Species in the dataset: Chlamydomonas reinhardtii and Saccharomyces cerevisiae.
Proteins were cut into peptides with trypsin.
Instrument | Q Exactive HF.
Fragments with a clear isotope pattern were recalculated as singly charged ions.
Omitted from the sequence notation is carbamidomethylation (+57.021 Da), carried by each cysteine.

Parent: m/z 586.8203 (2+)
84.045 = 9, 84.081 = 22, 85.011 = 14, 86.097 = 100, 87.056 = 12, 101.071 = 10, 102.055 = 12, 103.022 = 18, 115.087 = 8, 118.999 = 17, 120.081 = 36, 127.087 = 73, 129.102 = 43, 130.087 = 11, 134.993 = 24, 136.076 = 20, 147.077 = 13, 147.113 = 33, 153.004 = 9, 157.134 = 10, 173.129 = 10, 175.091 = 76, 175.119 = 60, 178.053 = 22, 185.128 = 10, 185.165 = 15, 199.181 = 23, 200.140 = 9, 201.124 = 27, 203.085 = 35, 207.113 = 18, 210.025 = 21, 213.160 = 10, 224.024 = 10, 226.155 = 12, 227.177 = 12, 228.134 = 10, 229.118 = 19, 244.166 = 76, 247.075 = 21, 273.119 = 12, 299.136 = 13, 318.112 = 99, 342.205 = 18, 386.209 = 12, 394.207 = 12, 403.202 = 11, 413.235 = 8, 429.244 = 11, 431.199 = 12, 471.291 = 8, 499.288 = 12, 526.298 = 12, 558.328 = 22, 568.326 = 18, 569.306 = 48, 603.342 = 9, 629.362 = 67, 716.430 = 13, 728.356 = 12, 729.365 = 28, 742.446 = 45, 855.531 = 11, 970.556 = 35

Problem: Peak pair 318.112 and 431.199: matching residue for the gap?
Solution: The spacing of 113.087 matches leucine or isoleucine (L/I), whose residue mass is 113.084.

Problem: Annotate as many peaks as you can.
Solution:
84.081  imm. K-NH3
86.097  imm. L/I
87.056  imm. N
129.102  y1-H2O
130.087  y1-NH3
147.113  y1
157.134  int LA-CO
175.091  a2
185.128  int LA
199.181  int LL-CO
200.140  int NL-CO
201.124  int DL-CO
203.085  b2
226.155  y2-H2O
227.177  int LL
228.134  int NL
229.118  int DL
244.166  y2
247.075  int MD
273.119  int ASN
318.112  b3
342.205  int DLL
403.202  a4
431.199  b4
471.291  y4
558.328  y5
629.362  y6
742.446  y7
855.531  y8
970.556  y9

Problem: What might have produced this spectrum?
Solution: AMDLLASNLPK - 99%